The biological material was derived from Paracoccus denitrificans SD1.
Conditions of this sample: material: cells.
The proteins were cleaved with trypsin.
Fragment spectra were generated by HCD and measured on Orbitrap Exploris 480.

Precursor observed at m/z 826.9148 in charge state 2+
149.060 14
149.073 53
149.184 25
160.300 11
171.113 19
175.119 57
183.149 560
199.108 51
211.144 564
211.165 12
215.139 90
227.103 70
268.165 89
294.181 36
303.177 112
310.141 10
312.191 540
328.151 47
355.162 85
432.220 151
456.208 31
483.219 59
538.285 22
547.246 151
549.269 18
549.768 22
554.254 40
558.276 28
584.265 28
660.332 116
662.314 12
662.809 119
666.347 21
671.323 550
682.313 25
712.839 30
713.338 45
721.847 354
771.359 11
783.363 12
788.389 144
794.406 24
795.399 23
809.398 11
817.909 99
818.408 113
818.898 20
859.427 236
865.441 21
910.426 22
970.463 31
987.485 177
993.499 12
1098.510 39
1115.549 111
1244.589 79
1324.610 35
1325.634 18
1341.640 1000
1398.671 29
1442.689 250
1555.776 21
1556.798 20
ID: PITPEQQAQIDEQR
Confidence: 0.99
Modifications: none | Elemental formula: C69H113N21O26 | Monoisotopic mass: 1651.8166 Da | Precursor error: -0.9 ppm | Backbone bonds with an ion: 13 of 13 | From protein: Flavin-dependent thymidylate synthase (thyX, A1B0K1) | Residues: 11-24 | Precursor neutral mass: 1651.815 Da
Peak labels:
175.119: y1
303.177: y2
432.220: y3
547.246: y4
660.332: y5
788.389: y6
859.427: y7
987.485: y8
1115.549: y9
558.276: y9++
1244.589: y10
1341.640: y11
671.323: y11++
1442.689: y12
721.847: y12++
1555.776: y13
211.144: b2
312.191: b3
538.285: b5
666.347: b6
794.406: b7
865.441: b8
993.499: b9
771.359: y6-NH3
970.463: y8-NH3
1098.510: y9-NH3
549.269: y9-H2O++
1324.610: y11-NH3
662.314: y11-H2O++
662.809: y11-NH3++
712.839: y12-H2O++
713.338: y12-NH3++
294.181: b3-H2O
183.149: a2
817.909: precursor-H2O++
818.408: precursor-NH3++
171.113: internal TP-CO
199.108: internal TP
215.139: internal IT
227.103: internal PE
310.141: internal TPE-H2O
328.151: internal TPE
355.162: internal PEQ
456.208: internal TPEQ
483.219: internal PEQQ
554.254: internal PEQQA
682.313: internal PEQQAQ
549.768: y9-H2O++ iso1